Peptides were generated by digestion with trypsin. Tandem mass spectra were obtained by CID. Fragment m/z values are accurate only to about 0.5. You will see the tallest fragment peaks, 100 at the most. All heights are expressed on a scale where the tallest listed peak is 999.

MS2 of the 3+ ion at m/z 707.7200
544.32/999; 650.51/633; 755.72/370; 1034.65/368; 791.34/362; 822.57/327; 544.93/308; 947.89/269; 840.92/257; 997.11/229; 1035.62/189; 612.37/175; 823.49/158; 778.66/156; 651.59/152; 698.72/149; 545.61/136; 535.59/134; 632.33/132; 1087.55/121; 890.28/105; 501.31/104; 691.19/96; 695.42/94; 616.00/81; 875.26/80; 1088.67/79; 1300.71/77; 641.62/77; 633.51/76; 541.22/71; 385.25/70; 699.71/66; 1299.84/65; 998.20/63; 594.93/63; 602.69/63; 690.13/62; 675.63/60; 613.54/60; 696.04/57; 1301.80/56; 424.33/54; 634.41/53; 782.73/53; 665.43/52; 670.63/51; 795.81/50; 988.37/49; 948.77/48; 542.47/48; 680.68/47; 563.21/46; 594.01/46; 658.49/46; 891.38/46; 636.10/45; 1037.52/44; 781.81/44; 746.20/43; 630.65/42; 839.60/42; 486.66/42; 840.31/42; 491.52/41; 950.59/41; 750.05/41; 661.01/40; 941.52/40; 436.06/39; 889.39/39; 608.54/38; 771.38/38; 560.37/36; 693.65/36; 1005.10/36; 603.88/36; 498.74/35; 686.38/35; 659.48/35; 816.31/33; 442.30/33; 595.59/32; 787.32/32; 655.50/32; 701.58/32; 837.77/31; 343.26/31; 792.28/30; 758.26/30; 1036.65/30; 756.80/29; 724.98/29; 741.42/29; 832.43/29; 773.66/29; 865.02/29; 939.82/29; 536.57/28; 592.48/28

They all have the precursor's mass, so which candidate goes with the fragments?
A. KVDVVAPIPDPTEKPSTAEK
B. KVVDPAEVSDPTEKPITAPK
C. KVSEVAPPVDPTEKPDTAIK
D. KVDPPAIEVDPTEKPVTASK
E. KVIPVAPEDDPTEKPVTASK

A fits best.

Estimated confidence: very high
Marked peaks: b3 = 343.26, b4-18 = 424.33, b4 = 442.30, y10^2+ = 544.32, b6 = 612.37, b6 iso1 = 613.54, b18^3+ = 616.00, y6 = 632.33, y12^2+ = 650.51, y14^2+ = 755.72, y15^2+ = 791.34, b8 = 822.57, b8 iso1 = 823.49, y16^2+ = 840.92, y8 = 889.39, y17^2+ = 890.28, y18^2+ = 947.89, y19^2+ = 997.11, b10 = 1034.65, b10 iso1 = 1035.62, y10 = 1087.55, y10 iso1 = 1088.67